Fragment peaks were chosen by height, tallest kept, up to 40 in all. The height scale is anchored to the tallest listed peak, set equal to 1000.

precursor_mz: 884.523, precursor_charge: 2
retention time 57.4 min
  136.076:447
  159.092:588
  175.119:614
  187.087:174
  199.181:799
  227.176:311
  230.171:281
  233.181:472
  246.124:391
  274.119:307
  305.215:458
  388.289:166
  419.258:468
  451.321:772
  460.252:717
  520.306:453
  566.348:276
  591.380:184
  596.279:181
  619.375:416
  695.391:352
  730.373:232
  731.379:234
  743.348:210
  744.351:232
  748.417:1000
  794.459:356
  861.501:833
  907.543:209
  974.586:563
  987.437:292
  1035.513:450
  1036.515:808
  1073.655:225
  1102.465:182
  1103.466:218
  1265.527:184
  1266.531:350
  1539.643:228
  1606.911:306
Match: (tmtpro)-NTVELLVEDK(tmtpro)
Reliability: very strong
Modified residues: a TMTpro tag on the N-terminus and a TMTpro tag on K10
Theoretical neutral mass: 1767.0275 Da
Intensity explained: 41%
From protein: Filamin-B (FLNB, O75369)
Neutral mass: 1767.031 Da
Order not shown by the fragments: none
Fragment ions:
305.215  tag ion
419.258  b1
451.321  y1
520.306  b2
566.348  y2
591.380  a3
619.375  b3
695.391  y3
748.417  b4
794.459  y4
861.501  b5
907.543  y5
974.586  b6
1073.655  b7

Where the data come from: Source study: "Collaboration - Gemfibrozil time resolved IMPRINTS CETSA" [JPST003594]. Sample origin: Homo sapiens. Time-resolved IMPRINTS-CETSA (thermal shift proteomics) study of PC3 prostate cancer cells treated with 1 mM gemfibrozil, to find proteins whose thermal stability changes over time after treatment. DMSO control and four treatment times (30 min, 2 h, 6 h, 12 h) in three biological replicates were TMT16-multiplexed per heating temperature and fractionated before LC-MS. Conditions of this sample: strain: PC3; fraction: 7. Protease used: trypsin. The measurements used Q Exactive as the mass spectrometer and HCD for fragmentation.